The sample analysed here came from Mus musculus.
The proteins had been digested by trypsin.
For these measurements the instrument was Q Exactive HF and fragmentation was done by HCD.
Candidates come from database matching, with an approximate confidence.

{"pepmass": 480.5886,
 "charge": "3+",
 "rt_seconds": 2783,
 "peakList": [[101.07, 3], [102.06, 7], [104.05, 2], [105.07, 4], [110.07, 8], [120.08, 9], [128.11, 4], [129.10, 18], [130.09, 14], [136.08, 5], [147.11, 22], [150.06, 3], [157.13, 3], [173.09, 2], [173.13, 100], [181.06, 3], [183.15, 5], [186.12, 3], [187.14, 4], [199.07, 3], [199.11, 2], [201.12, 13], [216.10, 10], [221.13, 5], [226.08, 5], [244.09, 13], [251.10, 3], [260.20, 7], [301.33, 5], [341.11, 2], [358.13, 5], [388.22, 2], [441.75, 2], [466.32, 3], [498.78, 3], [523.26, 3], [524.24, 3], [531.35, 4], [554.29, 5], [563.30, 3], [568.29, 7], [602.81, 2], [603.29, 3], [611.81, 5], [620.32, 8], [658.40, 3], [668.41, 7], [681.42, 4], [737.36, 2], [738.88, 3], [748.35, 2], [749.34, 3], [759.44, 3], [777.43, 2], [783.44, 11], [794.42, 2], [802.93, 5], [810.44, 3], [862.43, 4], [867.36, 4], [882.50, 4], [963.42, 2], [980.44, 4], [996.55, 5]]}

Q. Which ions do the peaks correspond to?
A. y1 +K (147.11); y2 +L (260.20); y3^2+ +L (187.14); y5 +SA (531.35); y6 +H (668.41); y7 +D (783.44); y8 +V (882.50); y8^2+ (441.75); y9 +N (996.55); y9^2+ (498.78); y10^2+ +E (563.30); y11^2+ +N (620.32); b2 +SL (201.12); y1-18 (129.10); y1-17 (130.09); y10-18^2+ (554.29); y11-17^2+ (611.81); a2 (173.13); int. NE-28 (216.10); int. NE-18 (226.08); int. NE (244.09); int. NEN (358.13); imm. E (102.06); imm. H (110.07)

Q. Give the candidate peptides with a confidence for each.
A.
1. SLNENVDHSALLK | 0.99

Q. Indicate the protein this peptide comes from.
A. Neurabin-2 (Ppp1r9b, Q6R891), residues 100 to 112.